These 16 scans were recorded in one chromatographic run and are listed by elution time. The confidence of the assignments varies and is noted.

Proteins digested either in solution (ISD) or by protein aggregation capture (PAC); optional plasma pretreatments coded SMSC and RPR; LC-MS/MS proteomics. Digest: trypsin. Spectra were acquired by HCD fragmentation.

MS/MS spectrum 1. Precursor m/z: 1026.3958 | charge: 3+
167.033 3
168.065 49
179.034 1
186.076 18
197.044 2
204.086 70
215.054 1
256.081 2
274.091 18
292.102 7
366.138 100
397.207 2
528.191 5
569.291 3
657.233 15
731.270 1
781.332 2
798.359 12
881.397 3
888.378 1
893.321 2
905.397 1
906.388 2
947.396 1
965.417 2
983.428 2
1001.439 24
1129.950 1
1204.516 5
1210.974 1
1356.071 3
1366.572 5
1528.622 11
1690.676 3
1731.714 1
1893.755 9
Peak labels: HexNAc-2H2O at 168.065; HexNAc-H2O at 186.076; HexNAc at 204.086; NeuAc-H2O at 274.091; NeuAc at 292.102; HexHexNAc at 366.138; y3 at 397.207; Hex2HexNAc at 528.191; y5 at 569.291; HexHexNAcNeuAc at 657.233; Y0 at 798.359; Y1 at 1001.439; Y2 at 1204.516; Y3 at 1366.572; Y4 at 1528.622; Y5 at 1690.676
Candidate peptides: {"N[+2278.8092]DTASYK": 0.90}
Monoisotopic mass: 3076.1648 Da

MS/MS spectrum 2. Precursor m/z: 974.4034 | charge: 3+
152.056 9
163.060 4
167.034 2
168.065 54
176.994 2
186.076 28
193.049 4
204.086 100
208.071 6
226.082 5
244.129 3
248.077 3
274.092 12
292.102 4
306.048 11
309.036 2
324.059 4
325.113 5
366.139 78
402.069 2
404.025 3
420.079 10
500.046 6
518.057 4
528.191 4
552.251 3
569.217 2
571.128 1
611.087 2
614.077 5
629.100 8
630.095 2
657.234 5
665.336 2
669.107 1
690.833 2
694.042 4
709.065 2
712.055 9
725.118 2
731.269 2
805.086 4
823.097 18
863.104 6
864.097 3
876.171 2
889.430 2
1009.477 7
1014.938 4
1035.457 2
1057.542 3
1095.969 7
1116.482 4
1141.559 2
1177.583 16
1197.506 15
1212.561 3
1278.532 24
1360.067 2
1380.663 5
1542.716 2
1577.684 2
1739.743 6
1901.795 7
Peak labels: HexNAc-2H2O at 168.065; HexNAc-H2O at 186.076; HexNAc at 204.086; b2-NH3 at 226.082; HexHexNAc at 366.139; Hex2HexNAc at 528.191; b5 at 552.251; b6 at 665.336; Y2(2+) at 690.833; Y1 at 1177.583; Y2 at 1380.663; Y3 at 1542.716
Candidate peptides: {"NQTHAIYK carrying about 1947 Da of N-glycan of unsettled composition": 0.90}

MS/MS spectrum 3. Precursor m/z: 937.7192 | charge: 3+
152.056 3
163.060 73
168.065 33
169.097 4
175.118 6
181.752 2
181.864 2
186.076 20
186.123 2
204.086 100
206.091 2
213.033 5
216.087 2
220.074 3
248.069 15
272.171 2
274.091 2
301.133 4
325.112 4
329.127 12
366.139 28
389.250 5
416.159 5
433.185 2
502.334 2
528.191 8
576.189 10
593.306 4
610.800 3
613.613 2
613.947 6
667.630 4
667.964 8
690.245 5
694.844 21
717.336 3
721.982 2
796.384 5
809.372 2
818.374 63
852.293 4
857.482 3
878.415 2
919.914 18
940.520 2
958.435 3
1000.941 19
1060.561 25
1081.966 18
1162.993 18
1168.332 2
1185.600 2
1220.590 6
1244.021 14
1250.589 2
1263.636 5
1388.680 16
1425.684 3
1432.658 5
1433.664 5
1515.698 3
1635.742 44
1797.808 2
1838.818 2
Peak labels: HexNAc-2H2O at 168.065; int(PA) at 169.097; y1 at 175.118; HexNAc-H2O at 186.076; y3-H2O(2+) at 186.123; HexNAc at 204.086; a2 at 220.074; b2 at 248.069; int(C[+57.0215]PA) at 329.127; HexHexNAc at 366.139; y3 at 389.250; b4 at 416.159; y4 at 502.334; Hex2HexNAc at 528.191; b5 at 576.189; y11(2+) at 593.306; Y2(3+) at 613.613; Y3(3+) at 667.630; Y3(3+) iso1 at 667.964; Y1(2+) at 818.374; y8 at 857.482; Y2(2+) at 919.914; Y3(2+) at 1000.941; Y4(2+) at 1081.966; Y5(2+) at 1162.993; y11 at 1185.600; Y0 at 1432.658; Y0 iso1 at 1433.664; Y1 at 1635.742; Y2 at 1838.818
Candidate peptides: {"SC[+57.0215]PAC[+57.0215]PGSN[+1378.4757]ITIR": 0.90}
Monoisotopic mass: 2810.1356 Da

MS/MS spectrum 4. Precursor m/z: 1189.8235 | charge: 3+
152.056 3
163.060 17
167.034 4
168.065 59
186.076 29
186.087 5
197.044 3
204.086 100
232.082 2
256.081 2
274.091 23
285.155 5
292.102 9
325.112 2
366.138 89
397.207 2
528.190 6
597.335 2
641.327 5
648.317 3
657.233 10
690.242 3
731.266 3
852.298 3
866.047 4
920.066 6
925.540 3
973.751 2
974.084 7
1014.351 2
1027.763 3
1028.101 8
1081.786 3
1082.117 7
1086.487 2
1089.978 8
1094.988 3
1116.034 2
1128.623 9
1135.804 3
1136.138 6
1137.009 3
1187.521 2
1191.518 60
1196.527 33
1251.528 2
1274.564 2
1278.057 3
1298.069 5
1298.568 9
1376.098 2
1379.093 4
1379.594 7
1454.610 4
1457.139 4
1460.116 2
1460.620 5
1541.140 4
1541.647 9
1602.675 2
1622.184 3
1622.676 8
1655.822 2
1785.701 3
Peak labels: no ion series assigned
Candidate peptides: unknown

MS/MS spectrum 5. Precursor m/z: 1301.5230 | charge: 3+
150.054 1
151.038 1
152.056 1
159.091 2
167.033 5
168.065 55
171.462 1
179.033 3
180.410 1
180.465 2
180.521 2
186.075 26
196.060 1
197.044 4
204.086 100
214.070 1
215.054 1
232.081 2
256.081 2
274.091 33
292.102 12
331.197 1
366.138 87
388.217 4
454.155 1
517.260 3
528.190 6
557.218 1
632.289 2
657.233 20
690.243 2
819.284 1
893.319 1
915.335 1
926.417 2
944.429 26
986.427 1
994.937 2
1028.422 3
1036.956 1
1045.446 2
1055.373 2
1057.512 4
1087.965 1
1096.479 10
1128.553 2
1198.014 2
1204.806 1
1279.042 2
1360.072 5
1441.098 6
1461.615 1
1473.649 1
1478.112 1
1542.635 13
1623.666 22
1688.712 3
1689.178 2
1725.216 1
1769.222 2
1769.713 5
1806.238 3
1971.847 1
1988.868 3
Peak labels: Imm-W at 159.091; HexNAc-2H2O at 168.065; HexNAc-H2O at 186.075; HexNAc at 204.086; NeuAc-H2O at 274.091; NeuAc at 292.102; y3 at 331.197; HexHexNAc at 366.138; y4 at 388.217; y5 at 517.260; Hex2HexNAc at 528.190; int(PSQDE) at 557.218; y6 at 632.289; HexHexNAcNeuAc at 657.233; b8-NH3 at 915.335; y9-H2O at 926.417; y9 at 944.429; Y0(2+) at 994.937; b9-NH3 at 1028.422; b9 at 1045.446; y10 at 1057.512; Y1(2+) at 1096.479; y11 at 1128.553; Y2(2+) at 1198.014; Y3(2+) at 1279.042; Y4(2+) at 1360.072; Y5(2+) at 1441.098; y14 at 1473.649; Y0 at 1988.868
Candidate peptides: {"WN[+1913.6770]NTGC[+57.0215]QALPSQDEGPSK": 0.90}
Monoisotopic mass: 3901.5464 Da

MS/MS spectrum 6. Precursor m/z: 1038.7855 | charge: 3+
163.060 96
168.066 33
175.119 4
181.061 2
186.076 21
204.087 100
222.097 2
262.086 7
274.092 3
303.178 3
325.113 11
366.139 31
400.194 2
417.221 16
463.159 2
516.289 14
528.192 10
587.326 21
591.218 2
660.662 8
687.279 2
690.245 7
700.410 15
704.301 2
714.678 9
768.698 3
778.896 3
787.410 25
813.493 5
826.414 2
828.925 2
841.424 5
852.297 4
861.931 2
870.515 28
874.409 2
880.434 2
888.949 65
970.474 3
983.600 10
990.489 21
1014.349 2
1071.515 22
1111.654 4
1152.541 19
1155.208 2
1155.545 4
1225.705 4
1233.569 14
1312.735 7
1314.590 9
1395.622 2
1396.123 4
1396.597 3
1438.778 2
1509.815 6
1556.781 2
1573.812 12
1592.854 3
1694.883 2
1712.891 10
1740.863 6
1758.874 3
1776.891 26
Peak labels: HexNAc-2H2O at 168.066; y1 at 175.119; HexNAc-H2O at 186.076; HexNAc at 204.087; b2 at 262.086; y2 at 303.178; HexHexNAc at 366.139; y3-NH3 at 400.194; y3 at 417.221; b4 at 463.159; y4 at 516.289; Hex2HexNAc at 528.192; y5 at 587.326; b5 at 591.218; Y2(3+) at 660.662; b6-NH3 at 687.279; y6 at 700.410; b6 at 704.301; Y3(3+) at 714.678; Y4(3+) at 768.698; Y0(2+) at 787.410; y7 at 813.493; y8 at 870.515; b8 at 874.409; Y1(2+) at 888.949; b9-NH3 at 970.474; y9 at 983.600; Y2(2+) at 990.489; Y3(2+) at 1071.515; y10 at 1111.654; Y4(2+) at 1152.541; y11 at 1225.705; Y5(2+) at 1233.569; y12 at 1312.735; Y0 at 1573.812; Y1 at 1776.891
Candidate peptides: {"N[+1540.5285]M[+15.9949]SNQLGLLAVNQR": 0.90}
Monoisotopic mass: 3113.3327 Da

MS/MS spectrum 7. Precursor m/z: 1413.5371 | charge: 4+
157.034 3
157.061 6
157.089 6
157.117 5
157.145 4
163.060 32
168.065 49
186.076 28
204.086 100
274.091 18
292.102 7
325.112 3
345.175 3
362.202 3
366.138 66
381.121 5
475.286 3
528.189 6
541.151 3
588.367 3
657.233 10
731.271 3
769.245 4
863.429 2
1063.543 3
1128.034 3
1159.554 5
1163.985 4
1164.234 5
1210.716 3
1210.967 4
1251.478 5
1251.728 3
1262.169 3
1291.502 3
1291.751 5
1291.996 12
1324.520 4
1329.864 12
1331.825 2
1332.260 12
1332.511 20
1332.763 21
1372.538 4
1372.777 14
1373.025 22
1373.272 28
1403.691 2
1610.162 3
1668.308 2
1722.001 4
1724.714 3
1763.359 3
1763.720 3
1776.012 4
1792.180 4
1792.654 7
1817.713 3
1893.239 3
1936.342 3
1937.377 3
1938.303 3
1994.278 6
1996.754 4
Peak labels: HexNAc-2H2O at 168.065; HexNAc-H2O at 186.076; HexNAc at 204.086; y3-NH3 at 345.175; y3 at 362.202; HexHexNAc at 366.138; b3 at 381.121; y4 at 475.286; Hex2HexNAc at 528.189; b4 at 541.151; y5 at 588.367; b6 at 769.245; y7 at 863.429; y9 at 1063.543; Y0(3+) at 1262.169; Y1(3+) at 1329.864; y12 at 1403.691; Y1(2+) at 1994.278
Candidate peptides: {"YGC[+57.0215]C[+57.0215]PMPNATC[+57.0215]C[+57.0215]SDHLHC[+57.0215]C[+57.0215]PQDTVC[+57.0215]DLIQSK carrying about 1867 Da of N-glycan of unsettled composition": 0.90}

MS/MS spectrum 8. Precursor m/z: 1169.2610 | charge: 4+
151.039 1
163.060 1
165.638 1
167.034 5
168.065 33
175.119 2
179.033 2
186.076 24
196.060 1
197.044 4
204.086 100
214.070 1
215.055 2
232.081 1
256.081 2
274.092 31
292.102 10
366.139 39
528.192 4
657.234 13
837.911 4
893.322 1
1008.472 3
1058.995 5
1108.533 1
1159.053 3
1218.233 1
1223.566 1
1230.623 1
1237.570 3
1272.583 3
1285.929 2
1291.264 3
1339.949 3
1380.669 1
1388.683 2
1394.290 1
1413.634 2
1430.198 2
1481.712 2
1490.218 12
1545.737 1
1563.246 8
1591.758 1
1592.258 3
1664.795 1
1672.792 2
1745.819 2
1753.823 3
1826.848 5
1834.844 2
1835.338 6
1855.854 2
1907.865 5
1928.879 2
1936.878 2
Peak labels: HexNAc-2H2O at 168.065; y1 at 175.119; HexNAc-H2O at 186.076; HexNAc at 204.086; NeuAc-H2O at 274.092; NeuAc at 292.102; HexHexNAc at 366.139; Hex2HexNAc at 528.192; HexHexNAcNeuAc at 657.234; y14(2+) at 837.911; y17(2+) at 1008.472; y18(2+) at 1058.995; y19(2+) at 1108.533; y20(2+) at 1159.053; Y5(3+) at 1223.566; Y0(2+) at 1388.683; Y1(2+) at 1490.218; Y1+Fuc(2+) at 1563.246; Y2(2+) at 1591.758; Y2(2+) iso1 at 1592.258; Y2+Fuc(2+) at 1664.795; Y3(2+) at 1672.792; Y4(2+) at 1753.823; Y5(2+) at 1834.844; Y5(2+) iso1 at 1835.338
Candidate peptides: {"FVNVTVTPEDQC[+57.0215]RPNNVC[+57.0215]TGVLTR with an N-glycan of composition HexNAc4Hex4Fuc1NeuAc1 (+1897.682 Da) (unlocalised)": 0.90}

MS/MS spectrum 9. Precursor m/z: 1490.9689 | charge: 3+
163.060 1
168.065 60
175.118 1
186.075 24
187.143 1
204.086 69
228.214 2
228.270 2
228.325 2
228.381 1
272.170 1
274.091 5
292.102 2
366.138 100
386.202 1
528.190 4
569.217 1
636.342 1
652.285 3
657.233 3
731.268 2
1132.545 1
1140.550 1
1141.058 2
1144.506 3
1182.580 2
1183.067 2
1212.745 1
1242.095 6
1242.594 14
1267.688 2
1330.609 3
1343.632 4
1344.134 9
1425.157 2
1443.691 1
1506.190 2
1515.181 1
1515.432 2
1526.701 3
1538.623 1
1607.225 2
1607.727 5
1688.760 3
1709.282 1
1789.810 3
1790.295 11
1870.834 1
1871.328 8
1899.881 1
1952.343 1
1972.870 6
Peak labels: HexNAc-2H2O at 168.065; y1 at 175.118; HexNAc-H2O at 186.075; a2 at 187.143; HexNAc at 204.086; y2 at 272.170; HexHexNAc at 366.138; b4 at 386.202; Hex2HexNAc at 528.190; b6 at 636.342; y5 at 652.285; Y0(2+) at 1140.550; Y0(2+) iso1 at 1141.058; y9 at 1144.506; Y1(2+) at 1242.095; Y1(2+) iso1 at 1242.594; y11 at 1330.609; Y2(2+) at 1343.632; Y2(2+) iso1 at 1344.134; y12 at 1443.691
Candidate peptides: {"TINGIHSNISVSYLEGC[+57.0215]YPR carrying about 2191 Da of N-glycan of unsettled composition": 0.90}

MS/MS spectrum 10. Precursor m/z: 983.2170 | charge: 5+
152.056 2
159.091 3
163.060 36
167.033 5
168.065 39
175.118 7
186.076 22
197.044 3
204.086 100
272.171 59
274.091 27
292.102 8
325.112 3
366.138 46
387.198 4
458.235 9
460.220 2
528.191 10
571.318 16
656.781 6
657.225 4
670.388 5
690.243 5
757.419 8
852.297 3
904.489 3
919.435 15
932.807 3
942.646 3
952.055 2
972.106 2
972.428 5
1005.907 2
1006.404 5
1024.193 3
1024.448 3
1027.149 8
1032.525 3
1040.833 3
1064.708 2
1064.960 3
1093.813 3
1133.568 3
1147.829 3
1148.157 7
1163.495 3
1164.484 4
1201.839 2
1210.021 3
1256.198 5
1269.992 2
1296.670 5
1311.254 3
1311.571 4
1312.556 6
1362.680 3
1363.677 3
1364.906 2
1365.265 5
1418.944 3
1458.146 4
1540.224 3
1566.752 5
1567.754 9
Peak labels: Imm-W at 159.091; HexNAc-2H2O at 168.065; y1 at 175.118; HexNAc-H2O at 186.076; HexNAc at 204.086; y2 at 272.171; NeuAc-H2O at 274.091; NeuAc at 292.102; HexHexNAc at 366.138; y3 at 387.198; y4 at 458.235; Hex2HexNAc at 528.191; y5 at 571.318; y6 at 670.388; y7 at 757.419; y8 at 904.489; Y1(3+) at 972.106; Y3(3+) at 1093.813; Y4(3+) at 1147.829; Y4(3+) iso1 at 1148.157; Y5(3+) at 1201.839
Candidate peptides: {"HNN[+2198.8095]DTQHIWESDSNEFSVIADPR via the M+2 peak": 0.90}
Monoisotopic mass: 4909.0103 Da

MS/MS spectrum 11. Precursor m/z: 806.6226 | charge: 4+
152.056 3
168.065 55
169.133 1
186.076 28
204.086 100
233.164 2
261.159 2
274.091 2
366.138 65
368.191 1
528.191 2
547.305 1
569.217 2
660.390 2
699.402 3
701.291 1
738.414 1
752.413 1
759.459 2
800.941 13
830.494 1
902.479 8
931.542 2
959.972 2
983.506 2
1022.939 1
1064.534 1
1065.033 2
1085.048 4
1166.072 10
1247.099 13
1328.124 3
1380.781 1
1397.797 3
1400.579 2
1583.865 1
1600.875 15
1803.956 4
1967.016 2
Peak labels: HexNAc-2H2O at 168.065; a2 at 169.133; HexNAc-H2O at 186.076; HexNAc at 204.086; HexHexNAc at 366.138; b4 at 368.191; Hex2HexNAc at 528.191; y5 at 547.305; y6 at 660.390; Y0(2+) at 699.402; b8 at 738.414; y7 at 759.459; Y1(2+) at 800.941; y8 at 830.494; Y2(2+) at 902.479; y9 at 931.542; Y3(2+) at 983.506; Y4(2+) at 1064.534; Y4(2+) iso1 at 1065.033; Y0 at 1397.797; Y1 at 1600.875; Y2 at 1803.956
Candidate peptides: {"VPGN[+1825.6610]VTAVLGETLK": 0.90}
Monoisotopic mass: 3222.4536 Da

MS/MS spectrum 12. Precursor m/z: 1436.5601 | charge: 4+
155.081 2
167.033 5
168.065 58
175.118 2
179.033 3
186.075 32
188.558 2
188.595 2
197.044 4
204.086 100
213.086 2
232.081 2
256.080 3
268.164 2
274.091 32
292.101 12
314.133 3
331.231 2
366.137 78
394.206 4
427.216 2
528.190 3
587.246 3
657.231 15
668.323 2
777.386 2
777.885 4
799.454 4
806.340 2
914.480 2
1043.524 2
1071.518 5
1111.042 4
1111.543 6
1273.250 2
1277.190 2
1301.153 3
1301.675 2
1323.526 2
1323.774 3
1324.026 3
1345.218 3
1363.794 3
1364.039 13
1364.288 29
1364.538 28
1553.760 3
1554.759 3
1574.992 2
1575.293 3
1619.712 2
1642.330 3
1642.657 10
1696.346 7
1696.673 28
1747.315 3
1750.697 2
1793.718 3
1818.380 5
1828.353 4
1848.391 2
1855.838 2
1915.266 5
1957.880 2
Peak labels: no ion series assigned
Candidate peptides: unassigned

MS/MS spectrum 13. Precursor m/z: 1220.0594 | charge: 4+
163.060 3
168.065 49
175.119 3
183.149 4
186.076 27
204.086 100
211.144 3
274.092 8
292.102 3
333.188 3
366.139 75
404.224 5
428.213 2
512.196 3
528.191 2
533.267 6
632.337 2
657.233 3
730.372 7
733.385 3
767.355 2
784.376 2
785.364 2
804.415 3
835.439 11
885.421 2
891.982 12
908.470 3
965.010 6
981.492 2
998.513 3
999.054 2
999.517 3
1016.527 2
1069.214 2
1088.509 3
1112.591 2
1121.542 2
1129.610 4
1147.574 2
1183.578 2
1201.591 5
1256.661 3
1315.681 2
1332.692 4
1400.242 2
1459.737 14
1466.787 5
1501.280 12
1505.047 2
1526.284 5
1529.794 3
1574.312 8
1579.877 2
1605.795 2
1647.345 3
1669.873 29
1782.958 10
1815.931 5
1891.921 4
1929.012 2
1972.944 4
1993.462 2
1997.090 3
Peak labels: HexNAc-2H2O at 168.065; y1 at 175.119; int(LP-CO) at 183.149; HexNAc-H2O at 186.076; HexNAc at 204.086; int(LP) at 211.144; y3 at 333.188; HexHexNAc at 366.139; y4 at 404.224; b4 at 428.213; HexHexNAcFuc at 512.196; Hex2HexNAc at 528.191; y5 at 533.267; y6 at 632.337; y7 at 733.385; b8-H2O at 784.376; b8-NH3 at 785.364; y8 at 804.415; b9-H2O at 885.421; b10-H2O at 998.513; b10-H2O iso1 at 999.517; b10 at 1016.527; b11-NH3 at 1112.591; b11 at 1129.610; y12 at 1256.661; y14 at 1466.787; Y2(2+) at 1501.280; Y2+Fuc(2+) at 1574.312; y15 at 1579.877
Candidate peptides: {"EANLTSSVTILPLPLQNATVEAGTR plus an N-glycan near 2280 Da; its composition is open, taking the precursor as the M+2 isotope peak": 0.90}

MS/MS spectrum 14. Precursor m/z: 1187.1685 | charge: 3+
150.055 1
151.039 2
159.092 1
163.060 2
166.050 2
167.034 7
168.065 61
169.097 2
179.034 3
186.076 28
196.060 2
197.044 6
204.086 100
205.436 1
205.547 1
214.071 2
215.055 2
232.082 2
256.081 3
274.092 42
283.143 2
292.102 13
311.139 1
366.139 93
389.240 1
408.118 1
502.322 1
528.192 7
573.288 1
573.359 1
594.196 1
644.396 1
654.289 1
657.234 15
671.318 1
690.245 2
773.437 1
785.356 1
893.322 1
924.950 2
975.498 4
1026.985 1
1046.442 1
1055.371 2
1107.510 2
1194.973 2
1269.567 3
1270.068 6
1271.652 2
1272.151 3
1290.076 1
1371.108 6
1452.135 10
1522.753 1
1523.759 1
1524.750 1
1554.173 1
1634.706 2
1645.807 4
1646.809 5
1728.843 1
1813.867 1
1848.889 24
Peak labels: HexNAc-2H2O at 168.065; HexNAc-H2O at 186.076; HexNAc at 204.086; NeuAc-H2O at 274.092; a2 at 283.143; NeuAc at 292.102; b2 at 311.139; HexHexNAc at 366.139; y3 at 389.240; y4 at 502.322; Hex2HexNAc at 528.192; y5 at 573.359; y6 at 644.396; b5-NH3 at 654.289; HexHexNAcNeuAc at 657.234; b5 at 671.318; y7 at 773.437; Y1(2+) at 924.950; y9 at 975.498; Y3(2+) at 1107.510; Y5(2+) at 1269.567; Y5(2+) iso1 at 1270.068; Y0 at 1645.807; Y0 iso1 at 1646.809; Y1 at 1848.889
Candidate peptides: {"YFFN[+1913.6770]VSDEAALLEK": 0.90}
Monoisotopic mass: 3558.4806 Da

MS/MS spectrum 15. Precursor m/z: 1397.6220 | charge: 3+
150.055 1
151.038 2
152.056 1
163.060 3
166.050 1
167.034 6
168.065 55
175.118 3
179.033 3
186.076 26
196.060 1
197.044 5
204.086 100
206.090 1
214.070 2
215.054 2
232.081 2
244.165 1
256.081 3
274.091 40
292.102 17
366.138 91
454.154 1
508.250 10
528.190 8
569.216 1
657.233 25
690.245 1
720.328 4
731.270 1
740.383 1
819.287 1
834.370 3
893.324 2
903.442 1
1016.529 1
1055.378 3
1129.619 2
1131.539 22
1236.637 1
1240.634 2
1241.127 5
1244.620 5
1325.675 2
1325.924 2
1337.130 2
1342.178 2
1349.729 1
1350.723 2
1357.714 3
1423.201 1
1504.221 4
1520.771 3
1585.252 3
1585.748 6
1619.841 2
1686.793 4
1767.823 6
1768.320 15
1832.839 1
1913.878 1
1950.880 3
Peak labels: HexNAc-2H2O at 168.065; y1 at 175.118; HexNAc-H2O at 186.076; HexNAc at 204.086; NeuAc-H2O at 274.091; NeuAc at 292.102; HexHexNAc at 366.138; y4 at 508.250; Hex2HexNAc at 528.190; HexHexNAcNeuAc at 657.233; y6 at 720.328; b7-NH3 at 740.383; y7 at 834.370; b8-NH3 at 903.442; b9-NH3 at 1016.529; b10-NH3 at 1129.619; y10 at 1131.539; Y1(2+) at 1240.634; Y1(2+) iso1 at 1241.127; y11 at 1244.620; Y2(2+) at 1342.178; y12 at 1357.714; Y3(2+) at 1423.201; Y4(2+) at 1504.221; y13 at 1520.771; Y5(2+) at 1585.252; Y5(2+) iso1 at 1585.748; y14 at 1619.841
Candidate peptides: {"LLN[+1913.6770]TTDVYLLPSLNPDGFER": 0.90}
Monoisotopic mass: 4189.8459 Da

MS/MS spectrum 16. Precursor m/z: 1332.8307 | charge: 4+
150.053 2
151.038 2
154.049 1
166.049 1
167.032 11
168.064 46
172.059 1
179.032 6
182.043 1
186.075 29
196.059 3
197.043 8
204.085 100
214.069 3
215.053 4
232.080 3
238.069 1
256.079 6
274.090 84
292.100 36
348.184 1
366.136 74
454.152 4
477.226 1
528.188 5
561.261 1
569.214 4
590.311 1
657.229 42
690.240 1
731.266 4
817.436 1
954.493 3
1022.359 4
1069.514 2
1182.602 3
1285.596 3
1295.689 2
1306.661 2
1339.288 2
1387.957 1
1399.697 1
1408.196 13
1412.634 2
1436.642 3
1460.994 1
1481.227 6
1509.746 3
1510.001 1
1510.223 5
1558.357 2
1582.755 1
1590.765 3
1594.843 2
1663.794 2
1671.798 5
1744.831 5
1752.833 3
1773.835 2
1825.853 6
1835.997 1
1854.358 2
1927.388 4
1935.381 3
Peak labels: HexNAc-2H2O at 168.064; HexNAc-H2O at 186.075; HexNAc at 204.085; NeuAc-H2O at 274.090; NeuAc at 292.100; y3 at 348.184; HexHexNAc at 366.136; y4 at 477.226; Hex2HexNAc at 528.188; b5 at 561.261; y5 at 590.311; HexHexNAcNeuAc at 657.229; y7 at 817.436; y8 at 954.493; y9 at 1069.514; y10 at 1182.602; y11 at 1295.689; Y0(2+) at 1306.661; Y1(2+) at 1408.196; Y1+Fuc(2+) at 1481.227; Y2(2+) at 1509.746; Y2+Fuc(2+) at 1582.755; Y3(2+) at 1590.765; y13 at 1594.843; Y4(2+) at 1671.798; Y5(2+) at 1752.833; y15 at 1835.997
Candidate peptides: {"AFEN[+2715.9626]VTDLQWLILDHNLLENSK": 0.90}
Monoisotopic mass: 5327.2908 Da